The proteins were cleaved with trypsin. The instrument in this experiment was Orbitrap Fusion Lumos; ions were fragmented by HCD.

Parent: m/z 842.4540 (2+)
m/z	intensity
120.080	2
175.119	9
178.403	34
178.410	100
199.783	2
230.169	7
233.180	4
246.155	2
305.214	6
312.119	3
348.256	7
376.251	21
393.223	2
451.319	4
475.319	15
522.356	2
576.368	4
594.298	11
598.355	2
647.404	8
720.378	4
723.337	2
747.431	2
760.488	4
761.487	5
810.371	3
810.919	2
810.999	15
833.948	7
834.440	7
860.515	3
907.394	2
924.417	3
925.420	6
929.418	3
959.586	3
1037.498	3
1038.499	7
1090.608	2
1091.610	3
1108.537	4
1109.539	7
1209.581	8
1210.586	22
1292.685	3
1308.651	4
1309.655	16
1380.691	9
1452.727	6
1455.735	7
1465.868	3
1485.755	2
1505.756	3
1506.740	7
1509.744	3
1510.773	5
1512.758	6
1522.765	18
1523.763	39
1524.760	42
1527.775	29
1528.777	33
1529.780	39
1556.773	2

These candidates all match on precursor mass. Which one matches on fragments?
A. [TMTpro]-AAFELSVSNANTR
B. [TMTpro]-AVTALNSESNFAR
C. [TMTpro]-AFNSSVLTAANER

[TMTpro]-AVTALNSESNFAR (B).

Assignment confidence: 99%
What each peak is: immonium F (120.08), y1 (175.12), y2 (246.16), cleaved tag (305.21), a1 (348.26), b1 (376.25), y3 (393.22), b2 (475.32), b3 (576.37), y5 (594.30), b4 (647.40), y6 (723.34), b5 (760.49), y7 (810.37), y8-17 (907.39), y8 (924.42), y9 (1037.50), b8 (1090.61), y10 (1108.54), y11 (1209.58), y12 (1308.65)